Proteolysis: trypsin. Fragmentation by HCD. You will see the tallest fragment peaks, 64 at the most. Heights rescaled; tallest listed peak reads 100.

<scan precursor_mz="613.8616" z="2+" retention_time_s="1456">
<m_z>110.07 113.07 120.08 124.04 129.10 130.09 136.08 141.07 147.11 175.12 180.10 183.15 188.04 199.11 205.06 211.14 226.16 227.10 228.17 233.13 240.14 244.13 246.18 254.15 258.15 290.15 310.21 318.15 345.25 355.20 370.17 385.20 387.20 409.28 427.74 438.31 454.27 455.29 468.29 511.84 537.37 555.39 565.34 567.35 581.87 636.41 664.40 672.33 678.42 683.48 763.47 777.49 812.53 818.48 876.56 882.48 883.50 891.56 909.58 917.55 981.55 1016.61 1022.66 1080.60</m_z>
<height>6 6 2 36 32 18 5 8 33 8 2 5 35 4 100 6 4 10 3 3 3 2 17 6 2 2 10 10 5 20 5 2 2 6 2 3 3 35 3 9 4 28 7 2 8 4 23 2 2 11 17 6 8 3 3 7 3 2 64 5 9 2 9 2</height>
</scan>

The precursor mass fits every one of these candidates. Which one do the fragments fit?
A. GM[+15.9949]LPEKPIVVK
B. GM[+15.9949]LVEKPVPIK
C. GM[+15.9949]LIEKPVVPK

A.

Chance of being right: 99%
Marked peaks:
- b_2, 205.06
- y_8, 909.58
- y_8++, 455.29
- y_1, 147.11
- y_1-H2O, 129.10
- y_5, 555.39
- int. PEKPIV, 664.40
- int. PEK, 355.20
- y_1-NH3, 130.09
- y_2, 246.18
- y_6, 683.48
- int. PE, 227.10
- b_3, 318.15
- int. PIV, 310.21
- y_9++, 511.84
- b_9, 981.55
- y_9, 1022.66
- p-CH4SO++, 581.87
- y_7, 812.53
- b_2-CH4SO, 141.07
- int. PEKPI, 565.34
- b_8, 882.48
- b_3-CH4SO, 254.15
- int. LP, 211.14
- int. PIVV, 409.28
- b_9-CH4SO, 917.55
- y_3, 345.25
- int. LP-CO, 183.15
- int. KP, 226.16
- int. PE-CO, 199.11
- int. KPIV, 438.31
- int. LPEK, 468.29
- y_2-H2O, 228.17
- b_8-CH4SO, 818.48
- int. EK-H2O, 240.14
- a_3, 290.15
- b_10-CH4SO, 1016.61
- b_7++, 385.20
- b_6, 672.33
- int. EK, 258.15